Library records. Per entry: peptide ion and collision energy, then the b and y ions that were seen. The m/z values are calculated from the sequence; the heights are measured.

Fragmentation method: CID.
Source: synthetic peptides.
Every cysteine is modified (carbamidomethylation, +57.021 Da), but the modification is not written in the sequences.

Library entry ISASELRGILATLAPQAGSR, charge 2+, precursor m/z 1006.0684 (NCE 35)
319.172 14 y3
359.193 13 b4
390.210 28 y4
486.267 23 y10 2+
488.235 25 b5
518.268 85 y5
556.327 9 b11 2+
599.351 71 y12 2+
601.319 20 b6
615.321 298 y6
663.393 28 b13 2+
686.358 207 y7
705.912 71 y14 2+
747.438 43 b15 2+
757.420 244 b7
762.454 999 y15 2+
799.442 182 y8
811.467 27 b16 2+
814.442 61 b8
826.976 80 y16 2+
846.986 24 b17 2+
870.492 128 y17 2+
875.497 90 b18 2+
900.490 309 y9
906.010 147 y18 2+
927.526 159 b9
949.526 170 y19 2+
971.527 328 y10
1040.610 98 b10
1084.611 339 y11
1111.647 120 b11
1197.695 104 y12
1212.695 75 b12
1254.716 633 y13
1325.779 200 b13
1396.816 554 b14
1410.818 19 y14
1493.869 13 b15
1523.902 4 y15
1621.927 60 b16
1652.944 5 y16
1692.964 34 b17
1739.976 3 y17
1749.986 12 b18
1811.013 3 y18
1837.018 86 b19

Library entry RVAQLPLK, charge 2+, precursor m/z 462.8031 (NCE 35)
147.113 124 y1
228.140 13 b4 2+
256.177 5 b2
260.197 33 y2
284.682 42 b5 2+
327.214 20 b3
333.208 68 b6 2+
335.218 1 y6 2+
357.250 446 y3
389.750 4 b7 2+
455.272 194 b4
470.334 30 y4
568.357 999 b5
598.392 6 y5
665.409 22 b6
669.429 32 y6
768.498 45 y7
778.493 655 b7

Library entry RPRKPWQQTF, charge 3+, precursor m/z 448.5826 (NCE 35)
127.584 1 b2 2+
166.086 403 y1
205.635 10 b3 2+
254.161 25 b2
267.134 252 y2
269.682 24 b4 2+
318.209 5 b5 2+
395.193 33 y3
410.262 24 b3
411.248 112 b6 2+
467.743 18 y7 2+
475.278 422 b7 2+
523.251 19 y4
538.357 16 b4
539.307 918 b8 2+
545.793 14 y8 2+
589.831 999 b9 2+
594.320 18 y9 2+
709.330 1 y5
806.383 4 y6
821.489 1 b6
934.478 1 y7
949.548 1 b7

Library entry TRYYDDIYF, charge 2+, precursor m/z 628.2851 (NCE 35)
258.156 13 b2
292.645 1 b4 2+
329.150 502 y2
350.158 1 b5 2+
407.672 4 b6 2+
421.219 11 b3
442.234 23 y3
464.214 60 b7 2+
545.746 902 b8 2+
557.261 16 y4
577.761 1 y8 2+
584.283 51 b4
672.288 9 y5
699.310 48 b5
814.337 44 b6
835.351 6 y6
927.421 999 b7
998.414 27 y7
1090.484 587 b8
1154.515 1 y8

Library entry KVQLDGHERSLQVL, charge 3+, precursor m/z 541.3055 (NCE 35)
228.171 4 b2
231.170 39 y2
292.674 1 b5 2+
321.184 1 b6 2+
356.229 3 b3
358.227 1 y6 2+
359.229 5 y3
389.714 16 b7 2+
454.235 41 b8 2+
469.313 2 b4
472.313 1 y4
519.788 68 y9 2+
532.286 12 b9 2+
559.345 2 y5
575.802 6 b10 2+
577.302 3 y10 2+
584.340 62 b5
632.344 56 b11 2+
633.844 10 y11 2+
641.362 13 b6
696.373 999 b12 2+
697.873 55 y12 2+
715.446 9 y6
745.907 385 b13 2+
747.407 79 y13 2+
778.421 3 b7
844.489 12 y7
907.463 3 b8
981.548 1 y8
1038.569 1 y9
1063.564 1 b9
1150.596 1 b10
1153.596 1 y10
1263.680 1 b11
1266.680 1 y11

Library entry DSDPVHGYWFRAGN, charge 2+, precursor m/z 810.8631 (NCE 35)
261.119 5 y3
318.093 8 b3
415.146 40 b4
417.220 47 y4
436.183 1 b8 2+
457.219 3 y7 2+
514.214 54 b5
529.222 4 b9 2+
554.260 441 y9 2+
564.289 102 y5
602.757 4 b10 2+
603.794 35 y10 2+
651.273 210 b6
652.320 999 y11 2+
680.807 112 b11 2+
708.295 89 b7
709.834 103 y12 2+
716.326 92 b12 2+
744.836 283 b13 2+
750.368 234 y6
753.350 322 y13 2+
871.358 139 b8
913.432 134 y7
970.453 644 y8
1057.437 68 b9
1107.512 294 y9
1204.506 42 b10
1206.580 29 y10
1303.633 26 y11
1360.607 8 b11
1418.660 3 y12
1431.644 2 b12
1488.666 1 b13

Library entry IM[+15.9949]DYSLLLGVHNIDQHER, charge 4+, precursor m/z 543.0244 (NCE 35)
175.119 24 y1
221.114 21 y3 2+
261.127 147 b2
266.468 8 y6 3+
285.143 58 y4 2+
304.162 32 y2
304.483 32 y7 3+
342.657 18 y5 2+
350.169 25 y8 3+
376.154 24 b3
383.192 5 y9 3+
399.199 11 y6 2+
402.199 115 y10 3+
439.893 271 y11 3+
441.220 65 y3
456.220 110 y7 2+
477.588 98 y12 3+
515.283 145 y13 3+
524.750 180 y8 2+
544.294 1 y14 3+
569.279 50 y4
574.284 114 y9 2+
598.648 89 y15 3+
602.794 999 y10 2+
622.645 23 b16 3+
626.249 75 b5
629.829 25 b11 2+
659.337 790 y11 2+
665.660 72 b17 3+
684.306 659 y5
686.002 318 y17 3+
686.850 50 b12 2+
715.879 356 y12 2+
739.333 239 b6
743.392 14 b13 2+
772.421 122 y13 2+
797.390 21 y6
800.906 197 b14 2+
815.937 199 y14 2+
852.417 165 b7
864.935 5 b15 2+
911.433 30 y7
933.464 1 b16 2+
965.501 12 b8
997.986 2 b17 2+
1022.523 11 b9
1048.492 6 y8
1121.591 5 b10
1372.693 1 b12